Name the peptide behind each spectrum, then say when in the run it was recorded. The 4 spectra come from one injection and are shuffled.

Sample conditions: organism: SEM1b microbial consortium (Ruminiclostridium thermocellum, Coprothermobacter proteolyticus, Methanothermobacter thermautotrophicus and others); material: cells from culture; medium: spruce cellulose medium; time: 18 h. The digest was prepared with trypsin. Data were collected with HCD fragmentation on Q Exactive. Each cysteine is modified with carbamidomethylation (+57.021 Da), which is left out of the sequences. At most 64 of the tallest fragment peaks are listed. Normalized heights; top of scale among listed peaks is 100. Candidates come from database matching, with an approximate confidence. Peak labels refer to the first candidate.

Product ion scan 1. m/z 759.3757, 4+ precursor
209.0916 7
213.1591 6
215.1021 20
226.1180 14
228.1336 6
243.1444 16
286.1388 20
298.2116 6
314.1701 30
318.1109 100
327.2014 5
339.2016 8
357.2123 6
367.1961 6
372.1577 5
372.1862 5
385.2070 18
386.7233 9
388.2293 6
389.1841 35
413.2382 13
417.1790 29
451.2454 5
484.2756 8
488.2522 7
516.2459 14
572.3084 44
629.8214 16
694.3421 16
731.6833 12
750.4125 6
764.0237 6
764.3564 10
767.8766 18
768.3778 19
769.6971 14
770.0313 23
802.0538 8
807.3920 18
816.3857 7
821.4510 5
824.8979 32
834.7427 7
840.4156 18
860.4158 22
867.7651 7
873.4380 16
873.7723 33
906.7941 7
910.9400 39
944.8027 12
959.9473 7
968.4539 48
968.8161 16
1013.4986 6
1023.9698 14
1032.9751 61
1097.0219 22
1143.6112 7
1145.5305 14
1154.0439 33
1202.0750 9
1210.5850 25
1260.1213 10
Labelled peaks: 388.2293 [y3 +NVR], 386.7233 [y6²⁺ +VRE], 451.2454 [y7²⁺ +E], 1143.6112 [y9 +IE], 572.3084 [y9²⁺], 629.8214 [y10²⁺ +D], 694.3421 [y11²⁺ +E], 767.8766 [y12²⁺ +F], 824.8979 [y13²⁺ +N], 860.4158 [y14²⁺ +A], 910.9400 [y15²⁺ +T], 968.4539 [y16²⁺ +D], 1032.9751 [y17²⁺ +E], 1097.0219 [y18²⁺ +K], 731.6833 [y18³⁺], 1154.0439 [y19²⁺ +N], 769.6971 [y19³⁺], 1210.5850 [y20²⁺ +I], 807.3920 [y20³⁺], 1260.1213 [y21²⁺ +V], 840.4156 [y21³⁺], 873.4380 [y22³⁺ +V], 944.8027 [y24³⁺ +DV], 318.1109 [b3 +MAD], 417.1790 [b4 +V], 516.2459 [b5 +V], 1013.4986 [y8-NH3], 816.3857 [y13-NH3²⁺], 959.9473 [y16-NH3²⁺], 1023.9698 [y17-H2O²⁺], 1145.5305 [y19-NH3²⁺], 1202.0750 [y20-NH3²⁺], 389.1841 [a4], 488.2522 [a5], 213.1591 [internal VI], 215.1021 [internal DV], 228.1336 [internal IN], 243.1444 [internal NK], 286.1388 [internal ADV], 298.2116 [internal VVV], 314.1701 [internal DVV], 327.2014 [internal VIN], 372.1862 [internal NKE], 385.2070 [internal ADVV], 413.2382 [internal DVVV], 768.3778 [y12²⁺+i], 770.0313 [y19³⁺+i], 873.7723 [y22³⁺+i]
Rank 1: MADVVVINKEDTANFEDIEEVRENVR [high]
Retention time: 25.9 min

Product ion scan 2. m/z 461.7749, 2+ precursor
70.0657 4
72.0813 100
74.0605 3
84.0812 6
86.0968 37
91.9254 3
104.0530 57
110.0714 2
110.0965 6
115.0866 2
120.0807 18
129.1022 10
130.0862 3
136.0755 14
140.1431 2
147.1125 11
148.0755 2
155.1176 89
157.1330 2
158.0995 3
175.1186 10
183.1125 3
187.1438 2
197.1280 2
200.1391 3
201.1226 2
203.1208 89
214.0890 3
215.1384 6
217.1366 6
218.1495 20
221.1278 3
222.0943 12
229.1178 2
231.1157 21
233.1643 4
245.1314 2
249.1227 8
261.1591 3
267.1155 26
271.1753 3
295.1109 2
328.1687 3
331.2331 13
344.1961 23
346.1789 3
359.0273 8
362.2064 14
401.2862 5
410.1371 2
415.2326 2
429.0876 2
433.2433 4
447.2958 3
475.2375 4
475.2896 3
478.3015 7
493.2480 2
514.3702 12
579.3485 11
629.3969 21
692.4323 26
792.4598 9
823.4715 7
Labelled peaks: 147.1125 [y1 +K], 218.1495 [y2 +A], 331.2331 [y3 +I], 478.3015 [y4 +F], 579.3485 [y5 +T], 692.4323 [y6 +L], 823.4715 [y7 +M], 231.1157 [b2 +VM], 344.1961 [b3 +L], 129.1022 [y1-H2O], 130.0862 [y1-NH3], 200.1391 [y2-H2O], 201.1226 [y2-NH3], 203.1208 [a2], 187.1438 [internal LT-CO], 197.1280 [internal LT-H2O], 215.1384 [internal LT], 217.1366 [internal ML-CO], 221.1278 [internal TF-CO], 233.1643 [internal FI-CO], 245.1314 [internal ML], 249.1227 [internal TF], 261.1591 [internal FI], 328.1687 [internal MLT-H2O], 346.1789 [internal MLT], 362.2064 [internal LTF], 433.2433 [internal TFIA], 475.2896 [internal LTFI], 493.2480 [internal MLTF], 72.0813 [imm V], 74.0605 [imm T], 84.0812 [imm K-NH3], 86.0968 [imm L/I], 104.0530 [imm M], 120.0807 [imm F]
Rank 1: VMLTFIAK [high]
Retention time: 23.7 min

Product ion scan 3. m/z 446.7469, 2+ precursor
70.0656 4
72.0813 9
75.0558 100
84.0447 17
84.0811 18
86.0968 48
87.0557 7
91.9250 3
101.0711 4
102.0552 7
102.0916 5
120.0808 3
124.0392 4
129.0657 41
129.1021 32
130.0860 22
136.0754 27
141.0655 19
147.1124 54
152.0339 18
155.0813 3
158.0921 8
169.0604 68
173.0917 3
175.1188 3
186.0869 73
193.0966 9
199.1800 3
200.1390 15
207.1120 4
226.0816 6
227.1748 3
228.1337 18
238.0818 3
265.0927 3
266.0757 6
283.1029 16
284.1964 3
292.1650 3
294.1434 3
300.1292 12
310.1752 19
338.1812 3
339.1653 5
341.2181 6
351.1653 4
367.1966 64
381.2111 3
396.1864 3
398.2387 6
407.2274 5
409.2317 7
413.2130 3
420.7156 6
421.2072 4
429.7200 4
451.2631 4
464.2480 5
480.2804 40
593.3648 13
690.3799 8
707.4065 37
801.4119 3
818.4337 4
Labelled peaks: 147.1124 [y1 +K], 310.1752 [y2 +Y], 367.1966 [y3 +G], 480.2804 [y4 +L], 593.3648 [y5 +L], 707.4065 [y6 +N], 186.0869 [b2 +GQ], 300.1292 [b3 +N], 413.2130 [b4 +L], 129.1021 [y1-H2O], 130.0860 [y1-NH3], 292.1650 [y2-H2O], 690.3799 [y6-NH3], 818.4337 [y7-NH3], 169.0604 [b2-NH3], 283.1029 [b3-NH3], 396.1864 [b4-NH3], 158.0921 [a2], 199.1800 [internal LL-CO], 200.1390 [internal NL-CO], 227.1748 [internal LL], 228.1337 [internal NL], 284.1964 [internal LLG], 341.2181 [internal NLL], 398.2387 [internal NLLG], 84.0447 [imm Q-NH3], 84.0811 [imm K-NH3], 86.0968 [imm L/I], 87.0557 [imm N], 101.0711 [imm Q], 136.0754 [imm Y]
Rank 1: GQNLLGYK [high]
Retention time: 14.2 min

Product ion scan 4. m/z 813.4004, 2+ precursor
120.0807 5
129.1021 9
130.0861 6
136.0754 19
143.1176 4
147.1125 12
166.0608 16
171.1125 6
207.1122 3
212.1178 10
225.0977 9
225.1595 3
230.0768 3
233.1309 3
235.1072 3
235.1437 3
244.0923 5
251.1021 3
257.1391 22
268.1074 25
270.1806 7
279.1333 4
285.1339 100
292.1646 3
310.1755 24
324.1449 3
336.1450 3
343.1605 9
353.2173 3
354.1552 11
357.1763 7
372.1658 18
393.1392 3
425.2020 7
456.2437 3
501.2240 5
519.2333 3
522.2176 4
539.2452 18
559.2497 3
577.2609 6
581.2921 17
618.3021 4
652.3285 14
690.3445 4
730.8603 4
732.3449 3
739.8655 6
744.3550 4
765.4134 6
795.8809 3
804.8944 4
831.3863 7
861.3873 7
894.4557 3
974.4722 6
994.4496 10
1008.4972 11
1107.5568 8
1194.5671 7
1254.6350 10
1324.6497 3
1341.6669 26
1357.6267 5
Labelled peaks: 147.1125 [y1 +K], 310.1755 [y2 +Y], 425.2020 [y3 +D], 539.2452 [y4 +N], 652.3285 [y5 +I], 765.4134 [y6 +I], 894.4557 [y7 +E], 1008.4972 [y8 +N], 1107.5568 [y9 +V], 1254.6350 [y10 +F], 1341.6669 [y11 +S], 739.8655 [y12²⁺ +H], 285.1339 [b2 +FH], 372.1658 [b3 +S], 519.2333 [b4 +F], 618.3021 [b5 +V], 732.3449 [b6 +N], 861.3873 [b7 +E], 974.4722 [b8 +I], 129.1021 [y1-H2O], 130.0861 [y1-NH3], 292.1646 [y2-H2O], 522.2176 [y4-NH3], 1324.6497 [y11-NH3], 730.8603 [y12-H2O²⁺], 354.1552 [b3-H2O], 501.2240 [b4-H2O], 257.1391 [a2], 804.8944 [p-NH3²⁺], 207.1122 [internal SF-CO], 225.0977 [internal HS], 230.0768 [internal ND], 235.1072 [internal SF], 244.0923 [internal NE], 343.1605 [internal VNE], 357.1763 [internal NEI], 393.1392 [internal NDY], 456.2437 [internal VNEI], 120.0807 [imm F], 136.0754 [imm Y]
Rank 1: FHSFVNEIINDYK [high]
Retention time: 26.8 min